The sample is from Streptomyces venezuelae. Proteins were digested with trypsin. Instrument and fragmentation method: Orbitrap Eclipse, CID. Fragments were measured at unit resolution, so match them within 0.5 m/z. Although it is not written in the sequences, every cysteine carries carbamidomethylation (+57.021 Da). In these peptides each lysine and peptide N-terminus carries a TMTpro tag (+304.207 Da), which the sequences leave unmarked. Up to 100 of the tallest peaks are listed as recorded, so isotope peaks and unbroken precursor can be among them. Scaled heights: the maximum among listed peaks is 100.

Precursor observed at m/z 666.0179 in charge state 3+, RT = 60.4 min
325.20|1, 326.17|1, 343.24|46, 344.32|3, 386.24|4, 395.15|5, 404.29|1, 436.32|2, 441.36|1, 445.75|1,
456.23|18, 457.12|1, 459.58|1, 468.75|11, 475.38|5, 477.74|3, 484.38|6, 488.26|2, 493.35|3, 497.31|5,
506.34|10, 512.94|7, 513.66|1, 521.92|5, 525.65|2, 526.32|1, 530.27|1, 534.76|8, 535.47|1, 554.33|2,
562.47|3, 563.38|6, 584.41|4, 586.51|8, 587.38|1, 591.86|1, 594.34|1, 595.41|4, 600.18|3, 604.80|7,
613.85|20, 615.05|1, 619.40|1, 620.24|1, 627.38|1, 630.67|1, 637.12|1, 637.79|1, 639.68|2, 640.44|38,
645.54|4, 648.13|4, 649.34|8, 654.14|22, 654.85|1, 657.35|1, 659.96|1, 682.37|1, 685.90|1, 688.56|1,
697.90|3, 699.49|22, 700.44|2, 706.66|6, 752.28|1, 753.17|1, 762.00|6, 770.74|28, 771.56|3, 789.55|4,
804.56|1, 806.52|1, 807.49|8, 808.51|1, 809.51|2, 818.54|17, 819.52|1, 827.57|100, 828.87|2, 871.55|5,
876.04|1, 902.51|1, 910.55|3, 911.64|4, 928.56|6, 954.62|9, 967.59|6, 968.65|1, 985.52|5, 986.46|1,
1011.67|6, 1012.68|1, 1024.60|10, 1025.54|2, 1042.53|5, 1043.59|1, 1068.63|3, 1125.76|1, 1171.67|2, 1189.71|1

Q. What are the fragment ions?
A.
827.57  b15²⁺
343.24  y3
640.44  b12-H2O²⁺
770.74  b14²⁺ or y7
699.49  y6
613.85  b11²⁺
1024.60  y11-H2O
506.34  b8²⁺
954.62  b7
807.49  b6
563.38  b10²⁺
928.56  y9
967.59  y10-H2O
1011.67  b8
1042.53  y11
521.92  y11²⁺
475.38  b2
871.55  y8
985.52  y10
789.55  b6-H2O
584.41  y5
595.41  y12²⁺
910.55  y9-H2O
697.90  b13-H2O²⁺
562.47  b3
493.35  y10²⁺
1068.63  b9
700.44  y6 M+1
1025.54  y11-H2O M+1
808.51  b6 M+1
1043.59  y11 M+1
986.46  y10 M+1
1012.68  b8 M+1
968.65  y10-H2O M+1

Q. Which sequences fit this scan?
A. {"GISGSTFGGGTADQLPAR": 0.99}

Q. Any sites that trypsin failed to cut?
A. No.

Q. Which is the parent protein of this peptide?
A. Flavoprotein (DEJ46_26070, A0A5P2AWK5), residues 248 to 265; the same sequence is also encoded elsewhere (other genes: 2).

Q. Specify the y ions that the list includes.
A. y3, y5, y6, y8, y9, y10, y11 and y12.

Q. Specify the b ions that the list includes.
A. b2, b3, b6, b7, b8, b9, b10, b11 and b15.